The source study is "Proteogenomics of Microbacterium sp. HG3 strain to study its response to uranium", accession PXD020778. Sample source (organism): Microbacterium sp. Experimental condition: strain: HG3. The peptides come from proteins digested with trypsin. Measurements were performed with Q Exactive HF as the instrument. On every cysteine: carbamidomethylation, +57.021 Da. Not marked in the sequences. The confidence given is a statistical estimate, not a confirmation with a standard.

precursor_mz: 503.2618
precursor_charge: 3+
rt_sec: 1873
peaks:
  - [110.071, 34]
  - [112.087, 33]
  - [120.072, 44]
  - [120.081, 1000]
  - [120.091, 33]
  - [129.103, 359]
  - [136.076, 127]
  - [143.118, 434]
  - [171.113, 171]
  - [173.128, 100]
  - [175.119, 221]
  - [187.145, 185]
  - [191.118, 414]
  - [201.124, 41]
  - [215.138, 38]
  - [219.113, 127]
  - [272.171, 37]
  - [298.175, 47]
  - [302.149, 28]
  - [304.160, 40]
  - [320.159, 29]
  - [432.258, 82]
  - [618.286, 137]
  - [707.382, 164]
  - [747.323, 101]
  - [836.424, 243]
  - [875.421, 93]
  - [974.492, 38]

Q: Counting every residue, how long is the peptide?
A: Peptide length = 13 residues.

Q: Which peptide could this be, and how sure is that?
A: {"AFTLTVKEGQEER": "confident, 99%"}

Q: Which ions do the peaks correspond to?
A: {"175.119": "y1 +R", "304.160": "y2 +E", "618.286": "y5 +GQE", "747.323": "y6 +E", "875.421": "y7 +K", "974.492": "y8 +V", "219.113": "b2 +AF", "320.159": "b3 +T", "302.149": "b3-H2O", "191.118": "a2", "173.128": "internal-TV-CO", "187.145": "internal-TL-CO", "201.124": "internal-TV", "215.138": "internal-TL", "112.087": "imm R-NH3", "120.081": "imm F"}